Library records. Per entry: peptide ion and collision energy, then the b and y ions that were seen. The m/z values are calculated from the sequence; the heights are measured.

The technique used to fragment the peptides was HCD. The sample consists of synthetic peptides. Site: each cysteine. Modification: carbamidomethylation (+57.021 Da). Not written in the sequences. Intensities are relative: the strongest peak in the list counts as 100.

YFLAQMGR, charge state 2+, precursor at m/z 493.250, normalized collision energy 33
175.119 ... 30 [y1]
232.140 ... 5 [y2]
311.139 ... 25 [b2]
363.181 ... 7 [y3]
424.223 ... 2 [b3]
491.239 ... 19 [y4]
562.277 ... 59 [y5]
675.361 ... 100 [y6]
822.429 ... 22 [y7]

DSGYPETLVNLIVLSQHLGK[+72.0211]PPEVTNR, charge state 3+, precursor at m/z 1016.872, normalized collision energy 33
175.119 ... 5 [y1]
203.066 ... 7 [b2]
260.088 ... 21 [b3]
289.162 ... 2 [y2]
358.190 ... 1 [y6++]
390.210 ... 6 [y3]
406.717 ... 3 [y7++]
423.151 ... 6 [b4]
489.278 ... 8 [y4]
520.204 ... 1 [b5]
618.321 ... 1 [y5]
649.246 ... 1 [b6]
660.357 ... 4 [y11++]
715.373 ... 8 [y6]
724.386 ... 1 [y12++]
750.294 ... 1 [b7]
767.902 ... 3 [y13++]
812.426 ... 100 [y7]
824.444 ... 4 [y14++]
863.378 ... 1 [b8]
873.979 ... 7 [y15++]
930.521 ... 8 [y16++]
962.447 ... 1 [b9]
987.063 ... 4 [y17++]
1012.542 ... 7 [y8]
1044.084 ... 11 [y18++]
1069.564 ... 40 [y9]
1093.618 ... 9 [y19++]
1150.160 ... 4 [y20++]
1182.648 ... 18 [y10]
1200.684 ... 8 [y21++]
1265.205 ... 2 [y22++]
1302.658 ... 1 [b12]
1313.732 ... 19 [y23++]
1319.707 ... 15 [y11]
1447.765 ... 5 [y12]
1534.797 ... 16 [y13]
1647.881 ... 11 [y14]
1729.901 ... 1 [b16]
1746.950 ... 10 [y15]
1860.034 ... 4 [y16]
1973.118 ... 1 [y17]

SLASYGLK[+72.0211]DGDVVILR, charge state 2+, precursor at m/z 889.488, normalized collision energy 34
175.119 ... 36 [y1]
201.123 ... 45 [b2]
272.160 ... 18 [b3]
288.203 ... 14 [y2]
359.193 ... 7 [b4]
401.287 ... 14 [y3]
500.355 ... 11 [y4]
543.811 ... 6 [y9++]
579.277 ... 2 [b6]
599.424 ... 32 [y5]
710.396 ... 5 [y12++]
714.451 ... 4 [y6]
771.472 ... 53 [y7]
886.499 ... 69 [y8]
1086.615 ... 73 [y9]
1199.699 ... 28 [y10]
1256.721 ... 100 [y11]
1419.784 ... 27 [y12]
1506.816 ... 19 [y13]
1577.853 ... 10 [y14]

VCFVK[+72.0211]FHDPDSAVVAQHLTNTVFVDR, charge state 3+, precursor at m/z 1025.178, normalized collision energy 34
175.119 ... 51 [y1]
290.146 ... 9 [y2]
389.214 ... 10 [y3]
536.283 ... 17 [y4]
601.320 ... 26 [y10++]
635.351 ... 10 [y5]
700.868 ... 6 [y12++]
736.399 ... 11 [y6]
750.402 ... 5 [y13++]
799.936 ... 4 [y14++]
850.442 ... 24 [y7]
878.971 ... 4 [y16++]
951.489 ... 100 [y8]
985.010 ... 31 [y18++]
990.487 ... 5 [b7]
1042.524 ... 10 [y19++]
1062.023 ... 3 [b18++]
1064.573 ... 83 [y9]
1111.053 ... 27 [y20++]
1184.588 ... 15 [y21++]
1201.632 ... 62 [y10]
1284.646 ... 10 [y22++]
1329.691 ... 28 [y11]
1400.728 ... 44 [y12]
1499.797 ... 20 [y13]
1598.865 ... 7 [y14]
1669.902 ... 3 [y15]
1756.934 ... 7 [y16]
1969.014 ... 10 [y18]

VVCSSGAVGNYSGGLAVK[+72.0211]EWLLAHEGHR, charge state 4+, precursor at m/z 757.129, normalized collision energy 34
175.119 ... 36 [y1]
199.144 ... 32 [b2]
312.178 ... 8 [y2]
318.154 ... 6 [y5++]
359.175 ... 8 [b3]
369.199 ... 36 [y3]
466.757 ... 5 [y8++]
483.253 ... 6 [y11+++]
498.242 ... 31 [y4]
559.796 ... 9 [y9++]
624.318 ... 13 [y10++]
635.301 ... 63 [y5]
706.338 ... 88 [y6]
724.376 ... 49 [y11++]
773.910 ... 48 [y12++]
809.428 ... 72 [y13++]
817.387 ... 30 [b9]
819.422 ... 74 [y7]
865.970 ... 12 [y14++]
894.481 ... 25 [y15++]
922.992 ... 79 [y16++]
932.506 ... 46 [y8]
966.508 ... 100 [y17++]
1048.040 ... 17 [y18++]
1105.061 ... 10 [y19++]
1118.585 ... 65 [y9]
1133.572 ... 17 [y20++]
1247.628 ... 69 [y10]
1447.744 ... 57 [y11]
1546.812 ... 21 [y12]
1617.850 ... 11 [y13]

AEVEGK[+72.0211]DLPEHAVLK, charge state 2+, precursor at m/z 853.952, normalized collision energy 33
147.113 ... 32 [y1]
201.087 ... 100 [b2]
260.197 ... 25 [y2]
300.155 ... 42 [b3]
359.265 ... 9 [y3]
429.198 ... 7 [b4]
430.302 ... 20 [y4]
567.361 ... 28 [y5]
639.856 ... 14 [y11++]
686.336 ... 7 [b6]
793.457 ... 75 [y7]
906.541 ... 25 [y8]
1021.568 ... 36 [y9]
1221.684 ... 14 [y10]
1277.601 ... 9 [b11]
1278.705 ... 35 [y11]
1348.638 ... 8 [b12]
1407.748 ... 23 [y12]
1447.706 ... 8 [b13]

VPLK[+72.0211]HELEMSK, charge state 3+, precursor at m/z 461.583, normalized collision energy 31
147.113 ... 63 [y1]
197.128 ... 14 [b2]
234.145 ... 40 [y2]
324.197 ... 2 [b5++]
365.185 ... 15 [y3]
368.681 ... 3 [y6++]
437.210 ... 12 [y7++]
494.228 ... 9 [y4]
510.329 ... 1 [b4]
537.268 ... 28 [y8++]
593.810 ... 29 [y9++]
607.312 ... 22 [y5]
642.337 ... 100 [y10++]
647.388 ... 2 [b5]
736.355 ... 12 [y6]
776.430 ... 11 [b6]
873.413 ... 22 [y7]
889.514 ... 2 [b7]
1018.557 ... 2 [b8]
1073.530 ... 20 [y8]
1236.629 ... 1 [b10]

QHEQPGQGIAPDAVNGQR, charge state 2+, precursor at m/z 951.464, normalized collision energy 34
175.119 ... 11 [y1]
266.125 ... 17 [b2]
360.199 ... 5 [y3]
395.167 ... 33 [b3]
474.242 ... 7 [y4]
523.226 ... 9 [b4]
644.347 ... 41 [y6]
677.300 ... 7 [b6]
690.355 ... 4 [y14++]
856.427 ... 32 [y8]
887.435 ... 12 [y17++]
927.464 ... 26 [y9]
1040.548 ... 6 [y10]
1097.570 ... 26 [y11]
1225.628 ... 6 [y12]
1282.650 ... 12 [y13]
1379.703 ... 100 [y14]
1507.761 ... 8 [y15]
1636.804 ... 15 [y16]

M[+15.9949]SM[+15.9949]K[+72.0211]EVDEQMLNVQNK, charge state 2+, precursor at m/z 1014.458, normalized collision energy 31
147.113 ... 24 [y1]
235.075 ... 30 [b2]
261.156 ... 67 [y2]
382.110 ... 64 [b3]
389.214 ... 93 [y3]
488.283 ... 78 [y4]
582.226 ... 31 [b4]
591.736 ... 5 [b9++]
602.326 ... 100 [y5]
657.257 ... 2 [b10++]
659.327 ... 3 [y11++]
711.269 ... 59 [b5]
715.410 ... 71 [y6]
810.337 ... 35 [b6]
820.354 ... 19 [b13++]
846.450 ... 48 [y7]
897.424 ... 3 [y14++]
925.364 ... 32 [b7]
974.509 ... 15 [y8]
1054.407 ... 9 [b8]
1103.551 ... 32 [y9]
1182.465 ... 11 [b9]
1218.578 ... 98 [y10]
1317.647 ... 97 [y11]
1426.590 ... 6 [b11]
1446.689 ... 34 [y12]
1639.701 ... 6 [b13]
1646.805 ... 30 [y13]
1767.760 ... 1 [b14]

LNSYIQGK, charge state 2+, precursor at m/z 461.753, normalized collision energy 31
147.113 ... 85 [y1]
204.134 ... 67 [y2]
228.134 ... 60 [b2]
304.674 ... 2 [y5++]
315.166 ... 56 [b3]
332.193 ... 67 [y3]
348.190 ... 7 [y6++]
405.211 ... 16 [y7++]
445.277 ... 66 [y4]
478.230 ... 7 [b4]
591.314 ... 4 [b5]
608.340 ... 26 [y5]
695.372 ... 100 [y6]
719.372 ... 3 [b6]
809.415 ... 60 [y7]